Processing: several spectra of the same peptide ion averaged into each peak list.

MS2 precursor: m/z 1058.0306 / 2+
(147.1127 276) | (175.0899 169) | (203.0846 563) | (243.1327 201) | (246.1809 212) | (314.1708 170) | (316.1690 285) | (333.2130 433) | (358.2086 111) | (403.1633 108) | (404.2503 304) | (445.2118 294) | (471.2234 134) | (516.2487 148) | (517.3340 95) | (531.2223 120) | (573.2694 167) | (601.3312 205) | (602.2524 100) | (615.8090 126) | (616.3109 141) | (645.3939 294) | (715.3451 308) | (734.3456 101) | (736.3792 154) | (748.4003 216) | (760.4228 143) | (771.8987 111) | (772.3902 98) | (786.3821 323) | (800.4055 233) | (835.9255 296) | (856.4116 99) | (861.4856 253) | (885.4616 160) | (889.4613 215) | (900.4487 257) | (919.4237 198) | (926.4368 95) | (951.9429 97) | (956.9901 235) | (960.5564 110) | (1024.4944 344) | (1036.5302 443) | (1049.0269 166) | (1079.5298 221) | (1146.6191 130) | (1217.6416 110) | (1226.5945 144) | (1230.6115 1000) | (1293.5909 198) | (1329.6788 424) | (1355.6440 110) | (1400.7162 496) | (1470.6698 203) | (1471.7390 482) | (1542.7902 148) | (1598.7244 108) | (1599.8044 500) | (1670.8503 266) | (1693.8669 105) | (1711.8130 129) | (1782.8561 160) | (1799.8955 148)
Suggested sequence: AMIEAGAAAVH(+57.02)FEDQLASVK (0.99)
Modifications: carbamidomethylation on H11 | Monoisotopic mass: 2114.0466 Da | Bonds covered: 18 of 19 | Taxon: Escherichia coli | Residues the ladder does not order: A1-M2
What each peak is:
(147.1127 276) y1 | (175.0899 169) a2 | (203.0846 563) b2 | (243.1327 201) int(IE) | (246.1809 212) y2 | (314.1708 170) int(IEA) | (316.1690 285) b3 | (333.2130 433) y3 | (358.2086 111) ? | (403.1633 108) ? | (404.2503 304) y4 | (445.2118 294) b4 | (471.2234 134) ? | (516.2487 148) b5 | (517.3340 95) y5 | (531.2223 120) ? | (573.2694 167) b6 | (601.3312 205) ? | (602.2524 100) ? | (615.8090 126) y10 2+ | (616.3109 141) y10 2+ 13C | (645.3939 294) y6 | (715.3451 308) b8 | (734.3456 101) ? | (736.3792 154) y13 2+ | (748.4003 216) ? | (760.4228 143) y7 | (771.8987 111) y14 2+ | (772.3902 98) y14 2+ 13C | (786.3821 323) b9 | (800.4055 233) y15 2+ | (835.9255 296) y16 2+ | (856.4116 99) b16 2+ | (861.4856 253) ? | (885.4616 160) ? | (889.4613 215) y8 | (900.4487 257) y17 2+ | (919.4237 198) ? | (926.4368 95) b18-H2O 2+ | (951.9429 97) ? | (956.9901 235) y18 2+ | (960.5564 110) ? | (1024.4944 344) ? | (1036.5302 443) y9 | (1049.0269 166) parent-H2O 2+ | (1079.5298 221) b11 | (1146.6191 130) ? | (1217.6416 110) ? | (1226.5945 144) b12 | (1230.6115 1000) y10 | (1293.5909 198) ? | (1329.6788 424) y11 | (1355.6440 110) b13 | (1400.7162 496) y12 | (1470.6698 203) b14 | (1471.7390 482) ? | (1542.7902 148) y14 | (1598.7244 108) b15 | (1599.8044 500) y15 | (1670.8503 266) y16 | (1693.8669 105) ? | (1711.8130 129) b16 | (1782.8561 160) b17 | (1799.8955 148) y17

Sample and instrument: The sample was sourced from Escherichia coli. Fragmentation type: HCD.